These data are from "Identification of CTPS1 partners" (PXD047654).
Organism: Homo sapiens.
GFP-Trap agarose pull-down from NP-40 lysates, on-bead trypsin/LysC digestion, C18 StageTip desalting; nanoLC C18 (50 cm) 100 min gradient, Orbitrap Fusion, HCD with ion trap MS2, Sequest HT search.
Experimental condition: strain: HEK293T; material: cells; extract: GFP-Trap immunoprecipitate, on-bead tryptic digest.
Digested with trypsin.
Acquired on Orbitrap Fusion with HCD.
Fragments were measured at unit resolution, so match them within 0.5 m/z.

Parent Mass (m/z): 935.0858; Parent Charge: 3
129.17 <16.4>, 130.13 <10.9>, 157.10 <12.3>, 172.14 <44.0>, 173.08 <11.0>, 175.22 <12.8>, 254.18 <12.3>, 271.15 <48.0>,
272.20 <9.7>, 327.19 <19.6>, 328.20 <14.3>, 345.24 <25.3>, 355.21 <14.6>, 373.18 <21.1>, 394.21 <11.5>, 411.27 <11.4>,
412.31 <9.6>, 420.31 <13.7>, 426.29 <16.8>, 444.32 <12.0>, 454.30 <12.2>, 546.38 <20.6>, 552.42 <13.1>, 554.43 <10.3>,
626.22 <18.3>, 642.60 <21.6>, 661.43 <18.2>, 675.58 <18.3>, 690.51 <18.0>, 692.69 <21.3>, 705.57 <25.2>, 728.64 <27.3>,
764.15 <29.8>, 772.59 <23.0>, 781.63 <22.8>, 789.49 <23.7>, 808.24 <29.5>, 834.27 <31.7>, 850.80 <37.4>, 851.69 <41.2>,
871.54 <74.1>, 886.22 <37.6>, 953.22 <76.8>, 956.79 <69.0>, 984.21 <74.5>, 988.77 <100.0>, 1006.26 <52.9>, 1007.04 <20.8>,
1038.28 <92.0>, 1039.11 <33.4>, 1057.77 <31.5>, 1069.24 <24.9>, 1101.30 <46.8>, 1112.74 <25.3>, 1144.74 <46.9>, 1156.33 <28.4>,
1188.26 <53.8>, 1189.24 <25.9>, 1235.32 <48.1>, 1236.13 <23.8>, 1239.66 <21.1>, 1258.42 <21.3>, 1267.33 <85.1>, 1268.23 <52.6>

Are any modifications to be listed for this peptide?
Yes, modified as follows: oxidation on M9.

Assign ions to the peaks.
y1-H2O: 129.17
b2: 172.14
b3-NH3: 254.18
b3: 271.15
b5-H2O: 411.27
y4: 420.31
y10++: 552.42
b15-H2O++: 661.43
y12++: 675.58
b8: 690.51
y20+++: 705.57
y15++: 834.27
b18++: 850.80
y19++: 984.21
b12: 1038.28
b12 isotope: 1039.11
y20++: 1057.77
y21++: 1101.30
y22++: 1144.74
y23++: 1188.26
y25++: 1267.33

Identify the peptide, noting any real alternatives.
NGVGTSSSM[Oxidation]GSGVSDDVFSSSRHESVSK, probability 99%

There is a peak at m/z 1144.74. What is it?
Ion y22++ is the peak at m/z 1144.74: the last 22 residues (SSMGSGVSDDVFSSSRHESVSK), charge 2+.

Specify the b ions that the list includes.
b2, b3, b8, b12 and b18.

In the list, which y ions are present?
y4, y10, y12, y15, y19, y20, y21, y22, y23 and y25.